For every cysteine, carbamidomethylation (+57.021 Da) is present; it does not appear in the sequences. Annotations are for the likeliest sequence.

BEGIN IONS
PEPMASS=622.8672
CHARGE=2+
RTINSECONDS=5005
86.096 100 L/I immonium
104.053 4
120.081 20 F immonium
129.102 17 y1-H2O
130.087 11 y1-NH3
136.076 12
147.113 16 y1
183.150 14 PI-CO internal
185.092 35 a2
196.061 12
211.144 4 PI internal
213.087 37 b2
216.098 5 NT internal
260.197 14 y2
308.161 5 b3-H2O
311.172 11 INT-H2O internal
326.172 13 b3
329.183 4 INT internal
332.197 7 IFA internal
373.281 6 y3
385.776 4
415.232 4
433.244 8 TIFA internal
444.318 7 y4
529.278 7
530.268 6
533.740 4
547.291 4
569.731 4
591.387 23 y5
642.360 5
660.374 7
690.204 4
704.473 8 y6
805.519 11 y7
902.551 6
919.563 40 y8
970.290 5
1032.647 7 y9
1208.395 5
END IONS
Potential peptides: {"DPINTIFAILK": "high, 90%", "DPLNTIFALLK": "very low, 5%"}
The sequence fits with Ile and with Leu.
Molecular formula: C59H97N13O16; Theoretical neutral mass: 1243.7176 Da; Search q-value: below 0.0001; Precursor neutral mass: 1243.720 Da; Residues whose order the peaks leave open: D1-P2

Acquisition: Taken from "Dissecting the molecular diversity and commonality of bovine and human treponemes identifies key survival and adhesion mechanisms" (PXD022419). Conditions of this sample: organism: Treponema phagedenis; material: cell pellet. enzyme=trypsin. These spectra were measured on Q Exactive.